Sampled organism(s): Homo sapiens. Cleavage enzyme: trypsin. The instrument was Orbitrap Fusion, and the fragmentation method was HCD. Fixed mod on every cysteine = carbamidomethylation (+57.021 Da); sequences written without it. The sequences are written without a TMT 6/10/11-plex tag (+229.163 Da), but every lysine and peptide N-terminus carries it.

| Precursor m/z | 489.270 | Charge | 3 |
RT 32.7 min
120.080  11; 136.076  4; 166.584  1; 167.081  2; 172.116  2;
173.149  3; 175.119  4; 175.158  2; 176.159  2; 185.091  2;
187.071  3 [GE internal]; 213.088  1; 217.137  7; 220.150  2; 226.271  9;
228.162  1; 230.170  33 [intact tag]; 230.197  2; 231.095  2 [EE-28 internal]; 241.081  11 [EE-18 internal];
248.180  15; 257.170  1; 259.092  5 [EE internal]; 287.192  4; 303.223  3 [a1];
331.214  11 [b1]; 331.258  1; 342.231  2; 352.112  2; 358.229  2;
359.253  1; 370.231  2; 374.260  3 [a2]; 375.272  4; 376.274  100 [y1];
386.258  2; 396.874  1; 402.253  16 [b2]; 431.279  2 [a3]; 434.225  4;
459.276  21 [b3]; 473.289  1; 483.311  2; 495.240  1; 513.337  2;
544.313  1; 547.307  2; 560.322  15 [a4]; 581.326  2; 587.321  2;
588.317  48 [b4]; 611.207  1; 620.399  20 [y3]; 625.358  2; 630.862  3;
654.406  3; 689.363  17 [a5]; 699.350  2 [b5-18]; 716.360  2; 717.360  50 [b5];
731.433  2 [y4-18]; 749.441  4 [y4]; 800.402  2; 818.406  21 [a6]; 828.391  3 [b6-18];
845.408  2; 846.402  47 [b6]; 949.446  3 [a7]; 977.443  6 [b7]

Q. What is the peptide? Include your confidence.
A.
1. TAGEEEMIK, 0.99

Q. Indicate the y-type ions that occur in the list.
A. y1, y3 and y4.